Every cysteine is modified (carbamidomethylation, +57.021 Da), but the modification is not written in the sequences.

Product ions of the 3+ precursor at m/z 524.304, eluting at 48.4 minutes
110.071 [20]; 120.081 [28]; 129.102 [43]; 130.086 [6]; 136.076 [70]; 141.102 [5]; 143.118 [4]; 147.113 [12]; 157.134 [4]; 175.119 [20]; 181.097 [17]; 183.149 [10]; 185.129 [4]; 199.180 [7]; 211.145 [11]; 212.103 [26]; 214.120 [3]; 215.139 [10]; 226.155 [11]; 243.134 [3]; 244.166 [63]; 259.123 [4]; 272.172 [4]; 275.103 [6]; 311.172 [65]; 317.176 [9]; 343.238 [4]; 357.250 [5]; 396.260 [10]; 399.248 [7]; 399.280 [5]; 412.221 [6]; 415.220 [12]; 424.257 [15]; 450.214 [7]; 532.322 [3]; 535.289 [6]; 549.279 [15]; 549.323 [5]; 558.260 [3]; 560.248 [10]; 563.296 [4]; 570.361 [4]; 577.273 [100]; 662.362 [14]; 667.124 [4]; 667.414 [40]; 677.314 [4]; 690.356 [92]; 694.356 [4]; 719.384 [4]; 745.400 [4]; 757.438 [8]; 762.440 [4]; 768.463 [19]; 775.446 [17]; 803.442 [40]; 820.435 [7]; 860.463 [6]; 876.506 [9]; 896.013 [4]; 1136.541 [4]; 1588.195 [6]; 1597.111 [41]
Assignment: QRYEILTPNVIPK
Reliability: 99%
PTMs: none
Monoisotopic mass: 1569.8879 Da
Backbone bonds with an ion: 8 of 12
Ions assigned:
129.102 y1-18
130.086 y1-17
136.076 Imm-Y
147.113 y1
183.149 internal-IP-28
211.145 internal-IP
212.103 internal-PN
214.120 internal-NV
215.139 internal-LT
226.155 y2-18
243.134 internal-EI
244.166 y2
311.172 internal-PNV
357.250 y3
412.221 internal-TPNV
424.257 internal-PNVI
549.279 a4
560.248 b4-17
570.361 y5
577.273 b4
662.362 a5
667.414 y6
690.356 b5
768.463 y7
775.446 a6
803.442 b6

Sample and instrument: Biological source: Schistosoma mansoni. The sample: material: esophageal fragment; time: adult, 45 days after mouse infection. Proteins were proteolysed with trypsin.